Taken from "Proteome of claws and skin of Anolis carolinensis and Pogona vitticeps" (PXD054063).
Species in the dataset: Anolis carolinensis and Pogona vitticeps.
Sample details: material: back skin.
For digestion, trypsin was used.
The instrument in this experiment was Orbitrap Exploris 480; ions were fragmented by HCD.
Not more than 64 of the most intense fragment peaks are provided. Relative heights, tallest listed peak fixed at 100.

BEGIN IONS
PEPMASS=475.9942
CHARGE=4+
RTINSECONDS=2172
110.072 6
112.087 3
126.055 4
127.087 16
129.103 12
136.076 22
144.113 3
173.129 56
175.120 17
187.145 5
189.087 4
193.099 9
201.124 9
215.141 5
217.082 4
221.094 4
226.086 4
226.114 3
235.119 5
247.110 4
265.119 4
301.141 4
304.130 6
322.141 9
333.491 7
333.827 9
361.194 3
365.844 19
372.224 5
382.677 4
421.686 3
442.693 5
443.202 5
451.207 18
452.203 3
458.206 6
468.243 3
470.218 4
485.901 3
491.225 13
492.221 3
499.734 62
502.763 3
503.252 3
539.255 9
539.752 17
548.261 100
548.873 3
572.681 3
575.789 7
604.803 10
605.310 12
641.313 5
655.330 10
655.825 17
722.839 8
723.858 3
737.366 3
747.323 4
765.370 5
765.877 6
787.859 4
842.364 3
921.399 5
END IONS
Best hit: SIK(carb)GYTLPPHC(cam)SRGER
Estimated probability: 80%
Competing matches: (carb)-SIKGYTLPPHC(cam)SRGER, probability 10%
These differ only in where the modification sits.
Precursor neutral mass: 1899.948 Da
Fragment annotation under the best match:
| m/z | ion |
|---|---|
| 548.261 | y9^2 |
| 499.734 | y8^2 |
| 173.129 | a2 |
| 136.076 | imm(Y) |
| 365.844 | y9^3 |
| 451.207 | y7^2 |
| 175.120 | y1 |
| 539.752 | y9-NH3^2 |
| 491.225 | y8-NH3^2 |
| 605.310 | y15^3 |
| 604.803 | y10^2 |
| 655.330 | y11^2 |
| 193.099 | internal GY-CO |
| 201.124 | b2 |
| 333.827 | y8^3 M+1 |
| 322.141 | internal GYT |
| 539.255 | y9-H2O^2 |
| 333.491 | y8^3 |
| 765.877 | y13^2 M+1 |
| 304.130 | internal GYT-H2O |
| 110.072 | imm(H) |
| 372.224 | b3 |
| 235.119 | internal PH |
| 765.370 | y13^2 |
| 215.141 | internal TL |
| 187.145 | internal TL-CO |
| 442.693 | y7-NH3^2 |
| 265.119 | internal YT |
| 221.094 | internal GY |
| 747.323 | y6-NH3 |
| 247.110 | internal YT-H2O |
| 301.141 | y7^3 |
| 382.677 | y6^2 |
| 112.087 | imm(R-NH3) |